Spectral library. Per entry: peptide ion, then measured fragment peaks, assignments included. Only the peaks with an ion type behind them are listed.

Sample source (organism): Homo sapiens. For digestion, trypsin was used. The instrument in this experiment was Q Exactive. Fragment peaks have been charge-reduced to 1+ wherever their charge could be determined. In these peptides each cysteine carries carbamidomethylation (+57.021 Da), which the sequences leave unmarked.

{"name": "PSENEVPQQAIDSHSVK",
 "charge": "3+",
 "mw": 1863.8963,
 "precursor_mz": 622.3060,
 "mz": [129.103,130.087,147.114,157.099,167.083,185.093,197.130,198.124,217.083,225.100,226.083,226.120,244.095,246.183,296.126,312.132,314.137,331.126,333.216,343.164,354.179,410.167,411.155,425.218,428.180,460.171,470.276,529.231,539.215,557.224,557.308,605.318,628.299,638.284,639.269,656.294,672.337,785.422,856.459,967.489,984.513,1095.553,1209.636],
 "height": [18,8,19,14,11,15,9,16,7,13,8,70,25,7,18,8,16,7,16,12,28,6,8,12,28,9,12,19,9,100,39,8,22,8,12,58,41,34,38,23,17,15,20],
 "assignment": ["y(1)-H2O","y(1)-NH3","y(1)","a(2)","b(2)-H2O","b(2)","int VP","int PQ-CO","int SE","int SH","int EN-H2O","int PQ","int EN","y(2)","b(3)-H2O","int SHS","b(3)","int SEN","y(3)","int NEV","int PQQ","b(4)-H2O","b(4)-NH3","int PQQA","b(4)","int SENE","y(4)","a(5)","b(5)-H2O","b(5)","y(5)","y(11) 2+","a(6)","b(6)-H2O","b(6)-NH3","b(6)","y(6)","y(7)","y(8)","y(9)-NH3","y(9)","y(10)-NH3","y(11)"]}
Est. probability: 99%